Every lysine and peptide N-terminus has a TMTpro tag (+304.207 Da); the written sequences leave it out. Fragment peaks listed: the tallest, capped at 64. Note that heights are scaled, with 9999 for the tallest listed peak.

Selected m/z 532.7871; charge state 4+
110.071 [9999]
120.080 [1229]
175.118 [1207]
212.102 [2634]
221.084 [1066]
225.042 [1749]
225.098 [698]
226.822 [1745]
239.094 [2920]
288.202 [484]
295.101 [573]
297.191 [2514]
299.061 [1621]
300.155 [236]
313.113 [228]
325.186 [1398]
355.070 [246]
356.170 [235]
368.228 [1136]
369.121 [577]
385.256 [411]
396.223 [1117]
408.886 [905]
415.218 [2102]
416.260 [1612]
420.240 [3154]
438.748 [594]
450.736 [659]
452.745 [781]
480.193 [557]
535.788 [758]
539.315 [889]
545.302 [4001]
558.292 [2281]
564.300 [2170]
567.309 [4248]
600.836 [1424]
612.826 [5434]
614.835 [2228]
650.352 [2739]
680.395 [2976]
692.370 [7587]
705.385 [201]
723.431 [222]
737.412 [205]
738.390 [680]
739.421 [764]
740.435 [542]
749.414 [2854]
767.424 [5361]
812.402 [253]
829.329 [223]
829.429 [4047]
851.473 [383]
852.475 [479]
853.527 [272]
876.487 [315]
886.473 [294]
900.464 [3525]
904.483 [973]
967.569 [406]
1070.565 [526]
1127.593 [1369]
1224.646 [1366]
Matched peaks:
- imm(H), 110.071
- y5, 692.370
- y11 2+, 612.826
- b4, 767.424
- b2, 567.309
- y6, 829.429
- y4, 545.302
- y7, 900.464
- b1, 420.240
- b3, 680.395
- b4-H2O, 749.414
- b10 2+, 650.352
- internal-PGG, 212.102
- b8 2+, 558.292
- b9 2+, 614.835
- y10 2+, 564.300
- y6 2+, 415.218
- y3, 416.260
- internal-PGGI, 325.186
- y10, 1127.593
- y11, 1224.646
- imm(F), 120.080
- y1, 175.118
- internal-PGGIA, 396.223
- b5, 904.483
- y11 3+, 408.886
- a2, 539.315
- b5 2+, 452.745
- y9 2+, 535.788
- internal-SH, 225.098
- y7 2+, 450.736
- y9, 1070.565
- y2, 288.202
- a5, 876.487
- b5-H2O, 886.473
- y6-NH3, 812.402
- internal-AHF, 356.170
Interpretation: DFLSHPGGIAHFEQLR (confident)
Mods: only the fixed ones | Precursor mass error: +0.3 ppm | Matched intensity: 79% | Backbone bonds with an ion: 15 of 15

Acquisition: The protease used was trypsin. Instrument of acquisition: Orbitrap Fusion Lumos.